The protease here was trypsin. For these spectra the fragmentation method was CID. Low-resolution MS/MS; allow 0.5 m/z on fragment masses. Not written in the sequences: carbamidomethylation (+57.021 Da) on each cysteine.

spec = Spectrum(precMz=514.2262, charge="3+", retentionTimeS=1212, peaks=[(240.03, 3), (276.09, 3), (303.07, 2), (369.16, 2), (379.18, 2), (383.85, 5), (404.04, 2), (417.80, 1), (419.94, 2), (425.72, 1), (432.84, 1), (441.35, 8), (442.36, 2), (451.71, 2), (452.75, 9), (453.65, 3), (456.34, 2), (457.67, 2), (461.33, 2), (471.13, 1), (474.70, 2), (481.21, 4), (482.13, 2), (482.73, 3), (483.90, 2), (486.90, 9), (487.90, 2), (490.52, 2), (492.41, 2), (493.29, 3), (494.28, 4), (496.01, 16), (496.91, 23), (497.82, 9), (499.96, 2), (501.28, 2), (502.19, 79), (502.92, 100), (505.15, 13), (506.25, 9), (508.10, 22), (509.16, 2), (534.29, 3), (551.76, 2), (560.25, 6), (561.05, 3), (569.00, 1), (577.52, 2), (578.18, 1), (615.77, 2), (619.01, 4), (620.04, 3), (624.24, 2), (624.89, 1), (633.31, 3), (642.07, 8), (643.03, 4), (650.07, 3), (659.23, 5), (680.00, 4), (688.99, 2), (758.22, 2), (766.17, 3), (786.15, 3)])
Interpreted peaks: y2 +EK at 276.09, y3 +Q at 404.04, y4 +T at 505.15, y6 +M[Oxidation]N at 766.17, y8²⁺ +WD at 534.29, b2-H2O at 240.03, b7-H2O²⁺ at 452.75, parent-H2O³⁺ at 508.10
ID: EKESWDM[Oxidation]NTQEK [almost certain, 99%]
Elemental formula: C63H97N17O26S
Observed mass: 1539.657 Da